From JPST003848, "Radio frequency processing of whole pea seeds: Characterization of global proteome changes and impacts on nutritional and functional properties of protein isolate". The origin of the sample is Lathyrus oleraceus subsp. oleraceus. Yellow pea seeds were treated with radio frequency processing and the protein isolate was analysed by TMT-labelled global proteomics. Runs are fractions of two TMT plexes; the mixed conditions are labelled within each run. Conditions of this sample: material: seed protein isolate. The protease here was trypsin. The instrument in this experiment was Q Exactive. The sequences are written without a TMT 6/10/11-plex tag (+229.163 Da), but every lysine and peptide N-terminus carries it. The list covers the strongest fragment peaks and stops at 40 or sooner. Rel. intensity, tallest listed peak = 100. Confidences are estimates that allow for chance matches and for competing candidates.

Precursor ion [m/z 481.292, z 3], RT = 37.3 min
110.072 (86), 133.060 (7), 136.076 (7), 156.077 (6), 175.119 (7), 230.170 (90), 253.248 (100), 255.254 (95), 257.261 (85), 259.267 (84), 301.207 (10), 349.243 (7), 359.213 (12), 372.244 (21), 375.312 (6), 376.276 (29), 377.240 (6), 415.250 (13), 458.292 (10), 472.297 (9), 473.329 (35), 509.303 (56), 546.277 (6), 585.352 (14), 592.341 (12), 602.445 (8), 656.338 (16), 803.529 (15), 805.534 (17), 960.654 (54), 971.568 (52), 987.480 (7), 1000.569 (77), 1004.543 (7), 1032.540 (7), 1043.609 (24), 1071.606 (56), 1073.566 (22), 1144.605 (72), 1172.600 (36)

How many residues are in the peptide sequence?
Peptide length = 9 residues.

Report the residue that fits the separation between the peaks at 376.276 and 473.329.
Gap: 97.053 | Match: proline (P) | Residue mass: 97.053

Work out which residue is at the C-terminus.
The residue is lysine (K).

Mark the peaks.
376.276: y1 +K; 473.329: y2 +P; 301.207: b1 +A; 372.244: b2 +A; 509.303: b3 +H; 656.338: b4 +M(+15.99); 592.341: b4-CH4SO; 110.072: Imm-H; 230.170: intact tag

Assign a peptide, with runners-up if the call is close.
AAHM(+15.99)LSLPK - 99%

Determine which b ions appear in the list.
b1, b2, b3 and b4.

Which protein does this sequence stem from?
Aldehyde dehydrogenase domain-containing protein (KIW84_041706, A0A9D5ASE6, Pisum sativum), residues 124 to 132.

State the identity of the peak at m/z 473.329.
Peak at m/z 473.329, assigned y2: the last 2 residues (PK), charge 1+.